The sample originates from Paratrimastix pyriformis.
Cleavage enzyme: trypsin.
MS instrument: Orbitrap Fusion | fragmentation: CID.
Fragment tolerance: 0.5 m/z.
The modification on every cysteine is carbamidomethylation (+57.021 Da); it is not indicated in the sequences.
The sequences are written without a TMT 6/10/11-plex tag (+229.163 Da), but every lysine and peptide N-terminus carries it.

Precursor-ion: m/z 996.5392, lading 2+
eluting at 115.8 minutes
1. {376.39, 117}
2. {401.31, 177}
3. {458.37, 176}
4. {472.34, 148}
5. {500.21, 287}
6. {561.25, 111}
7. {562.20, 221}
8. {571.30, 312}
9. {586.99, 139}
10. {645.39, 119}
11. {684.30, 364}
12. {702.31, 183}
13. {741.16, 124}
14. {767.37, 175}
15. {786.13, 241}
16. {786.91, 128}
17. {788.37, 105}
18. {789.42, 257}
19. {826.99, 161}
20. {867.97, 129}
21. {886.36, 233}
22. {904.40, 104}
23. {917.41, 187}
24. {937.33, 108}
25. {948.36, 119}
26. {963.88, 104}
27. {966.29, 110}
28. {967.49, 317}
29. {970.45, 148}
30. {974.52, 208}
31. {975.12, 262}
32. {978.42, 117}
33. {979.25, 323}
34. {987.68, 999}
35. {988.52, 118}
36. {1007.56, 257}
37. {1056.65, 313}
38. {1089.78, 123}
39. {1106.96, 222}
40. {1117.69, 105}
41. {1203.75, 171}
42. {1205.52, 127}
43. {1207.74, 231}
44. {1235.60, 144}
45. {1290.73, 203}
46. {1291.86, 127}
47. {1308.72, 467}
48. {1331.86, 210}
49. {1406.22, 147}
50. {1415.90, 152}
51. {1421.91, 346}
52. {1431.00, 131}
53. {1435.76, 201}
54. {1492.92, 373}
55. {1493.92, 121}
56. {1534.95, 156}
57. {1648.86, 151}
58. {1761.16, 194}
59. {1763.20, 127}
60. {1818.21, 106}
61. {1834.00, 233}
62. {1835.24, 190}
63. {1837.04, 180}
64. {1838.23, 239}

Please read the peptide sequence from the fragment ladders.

In neutral form, the 2+ precursor at m/z 996.5392 has a mass of 1991.064 Da.

y ions read from the C-terminal end; the starting point is water plus a proton (19.018):
y? 562.20: +543.18 = a gap consistent with K(+229.16) + W
y? 789.42: +227.22 = a gap consistent with A + R, or L/I + N, or Q + V
y? 1007.56: +218.14 = a gap consistent with A + F, or A + M(+15.99), or M + S
y? 1207.74: +200.18 = a gap consistent with A + E, or L/I + S, or T + V
y? 1308.72: +100.98 = T
y? 1421.91: +113.19 = L/I
y? 1492.92: +71.01 = A
y? 1648.86: +155.94 = a gap consistent with R, or G + V
Taking the last y ion from MH+ leaves 343.21 = N with the terminal +229.16

With a proton (1.007) as the starting point, the b ladder from the N-terminus reads:
b2 401.31: +400.30 = a gap consistent with G + N, after taking off the terminal +229.16
b3 500.21: +98.90 = V
b4 571.30: +71.09 = A
b5 684.30: +113.00 = L/I
b7 886.36: +202.06 = a gap consistent with A + M, or D + S, or T + T
b9 1056.65: +170.29 = a gap consistent with A + V, or G + L/I
b10 1203.75: +147.10 = F
b? 1331.86: +128.11 = a gap consistent with Q, or A + G
b? 1431.00: +99.14 = V
b? 1761.16: +330.16 = residues not identified by this step
b? 1818.21: +57.05 = G
The whole peptide (MH+ - H2O) lies 155.85 above the last b ion, matching R

From b 401.31, y 1648.86 and the neutral mass: 57.09 = G
From b 886.36, y 1207.74 and the neutral mass: 101.02 = T
From b 886.36, y 1007.56 and the neutral mass: 99.16 = V
From b 1056.65, y 1007.56 and the neutral mass: 71.13 = A

So far the sequence reads NGVALTTVAF[128.11 Da]V[330.16 Da]GR, with masses in place of the unread parts. L = Leu or Ile.

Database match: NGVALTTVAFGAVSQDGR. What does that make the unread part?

- GA: calculated 128.059, observed 128.11
- SQD: calculated 330.118, observed 330.16
Peptide mass: 1991.064 Da (calculated).

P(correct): 99%
Fragment matches:
401.31 → b2
472.34 → a3
500.21 → b3
562.20 → y5
571.30 → b4
684.30 → b5
767.37 → b6-H2O
789.42 → y8
886.36 → b7
967.49 → b8-H2O
987.68 → precursor-H2O(2+)
1007.56 → y10
1056.65 → b9
1203.75 → b10
1207.74 → y12
1290.73 → y13-H2O
1291.86 → y13-H2O iso1
1308.72 → y13
1331.86 → b12
1421.91 → y14
1431.00 → b13
1492.92 → y15
1493.92 → y15 iso1
1648.86 → y17
1761.16 → b16
1818.21 → b17